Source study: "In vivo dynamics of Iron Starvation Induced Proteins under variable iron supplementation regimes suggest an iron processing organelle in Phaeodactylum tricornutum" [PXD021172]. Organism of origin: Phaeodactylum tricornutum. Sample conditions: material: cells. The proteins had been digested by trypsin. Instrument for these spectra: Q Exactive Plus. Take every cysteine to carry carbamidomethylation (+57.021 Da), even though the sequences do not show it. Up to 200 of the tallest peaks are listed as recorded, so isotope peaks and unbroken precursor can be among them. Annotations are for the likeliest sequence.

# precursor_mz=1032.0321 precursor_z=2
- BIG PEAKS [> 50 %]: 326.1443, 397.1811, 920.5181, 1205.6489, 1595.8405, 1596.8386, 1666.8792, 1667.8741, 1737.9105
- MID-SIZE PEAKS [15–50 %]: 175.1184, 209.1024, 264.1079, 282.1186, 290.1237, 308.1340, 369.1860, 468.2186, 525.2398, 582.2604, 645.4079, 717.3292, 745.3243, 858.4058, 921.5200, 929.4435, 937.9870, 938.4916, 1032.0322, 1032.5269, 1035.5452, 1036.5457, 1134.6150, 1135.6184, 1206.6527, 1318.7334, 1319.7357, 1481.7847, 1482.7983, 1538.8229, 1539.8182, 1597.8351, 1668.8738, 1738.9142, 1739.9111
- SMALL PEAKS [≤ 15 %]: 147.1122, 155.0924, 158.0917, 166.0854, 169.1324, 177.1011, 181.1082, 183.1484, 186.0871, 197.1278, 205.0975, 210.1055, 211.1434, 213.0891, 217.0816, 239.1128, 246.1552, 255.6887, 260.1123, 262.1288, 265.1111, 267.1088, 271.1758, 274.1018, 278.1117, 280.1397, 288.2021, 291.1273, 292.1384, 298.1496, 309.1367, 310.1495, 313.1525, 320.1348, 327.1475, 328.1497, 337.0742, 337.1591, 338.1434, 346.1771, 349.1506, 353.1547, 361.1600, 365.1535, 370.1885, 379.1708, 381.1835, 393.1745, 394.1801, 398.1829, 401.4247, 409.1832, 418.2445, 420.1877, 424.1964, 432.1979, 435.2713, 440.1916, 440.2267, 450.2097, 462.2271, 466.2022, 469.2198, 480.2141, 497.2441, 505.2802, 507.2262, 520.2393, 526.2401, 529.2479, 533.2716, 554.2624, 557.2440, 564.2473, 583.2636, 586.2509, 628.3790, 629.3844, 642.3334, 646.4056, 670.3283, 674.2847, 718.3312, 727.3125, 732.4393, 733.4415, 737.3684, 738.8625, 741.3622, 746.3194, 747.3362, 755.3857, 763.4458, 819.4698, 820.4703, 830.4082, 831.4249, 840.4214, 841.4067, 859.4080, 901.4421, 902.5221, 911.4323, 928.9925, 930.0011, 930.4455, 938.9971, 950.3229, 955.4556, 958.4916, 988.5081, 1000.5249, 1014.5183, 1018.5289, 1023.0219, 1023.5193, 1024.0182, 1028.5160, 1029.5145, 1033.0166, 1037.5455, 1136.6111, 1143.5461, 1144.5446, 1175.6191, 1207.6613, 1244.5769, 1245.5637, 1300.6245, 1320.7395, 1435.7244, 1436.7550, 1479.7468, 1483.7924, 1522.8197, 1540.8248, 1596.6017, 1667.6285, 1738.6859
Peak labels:
  175.1184 y1 +R
  288.2021 y2 +L
  435.2713 y3 +F
  645.4079 y5 +PI
  732.4393 y6 +S
  819.4698 y7 +S
  920.5181 y8 +T
  1035.5452 y9 +D
  1134.6150 y10 +V
  1205.6489 y11 +A
  1318.7334 y12 +I
  1481.7847 y13 +Y
  1538.8229 y14 +G
  1595.8405 y15 +G
  1666.8792 y16 +A
  1737.9105 y17 +A
  937.9870 y18++ +H
  988.5081 y19++ +T
  326.1443 b3 +STH
  397.1811 b4 +A
  468.2186 b5 +A
  525.2398 b6 +G
  582.2604 b7 +G
  745.3243 b8 +Y
  858.4058 b9 +I
  929.4435 b10 +A
  1028.5160 b11 +V
  1143.5461 b12 +D
  1244.5769 b13 +T
  158.0917 y1-NH3
  271.1758 y2-NH3
  418.2445 y3-NH3
  628.3790 y5-NH3
  928.9925 y18-H2O++
  308.1340 b3-H2O
  379.1708 b4-H2O
  450.2097 b5-H2O
  507.2262 b6-H2O
  564.2473 b7-H2O
  727.3125 b8-H2O
  911.4323 b10-H2O
  298.1496 a3
  369.1860 a4
  440.2267 a5
  497.2441 a6
  554.2624 a7
  717.3292 a8
  830.4082 a9
  1000.5249 a11
  1023.0219 prec-H2O++
  1032.0322 prec++
  181.1082 int HA-CO
  183.1484 int PI-CO
  186.0871 int AGG
  209.1024 int HA
  211.1434 int PI
  217.0816 int DT
  239.1128 int TH
  278.1117 int GGY
  280.1397 int HAA
  292.1384 int THA-H2O
  310.1495 int THA
  337.1591 int HAAG
  349.1506 int AGGY
  210.1055 int HA isotope
  309.1367 b3-H2O isotope
  327.1475 b3 isotope
  328.1497 b3 2nd isotope
  370.1885 a4 isotope
  398.1829 b4 isotope
  469.2198 b5 isotope
  526.2401 b6 isotope
  583.2636 b7 isotope
  629.3844 y5-NH3 isotope
  646.4056 y5 isotope
  718.3312 a8 isotope
  733.4415 y6 isotope
  820.4703 y7 isotope
  859.4080 b9 isotope
  921.5200 y8 isotope
  930.4455 b10 isotope
  938.4916 y18++ isotope
  938.9971 y18++ 2nd isotope
  1023.5193 prec-H2O++ isotope
  1024.0182 prec-H2O++ 2nd isotope
  1029.5145 b11 isotope
  1032.5269 prec++ isotope
  1036.5457 y9 isotope
  1037.5455 y9 2nd isotope
  1135.6184 y10 isotope
  1144.5446 b12 isotope
  1206.6527 y11 isotope
  1207.6613 y11 2nd isotope
  1319.7357 y12 isotope
  1320.7395 y12 2nd isotope
  1482.7983 y13 isotope
  1483.7924 y13 2nd isotope
  1539.8182 y14 isotope
  1540.8248 y14 2nd isotope
  1596.8386 y15 isotope
  1597.8351 y15 2nd isotope
  1667.8741 y16 isotope
  1668.8738 y16 2nd isotope
  1738.9142 y17 isotope
  1739.9111 y17 2nd isotope
Peptide: STHAAGGYIAVDTSSPIFLR
P(correct): 99%
Next best: none
Mods: none
Formula: C92H143N25O29
Mass error: +0.6 ppm
Intensity explained: 87%
Backbone bonds with an ion: 18 of 19
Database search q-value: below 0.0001
Protein match: GLNA, glutamine synthase (GLNA, B7G6Q6)
Location: 146-165
Species: Phaeodactylum tricornutum
Observed mass: 2062.050 Da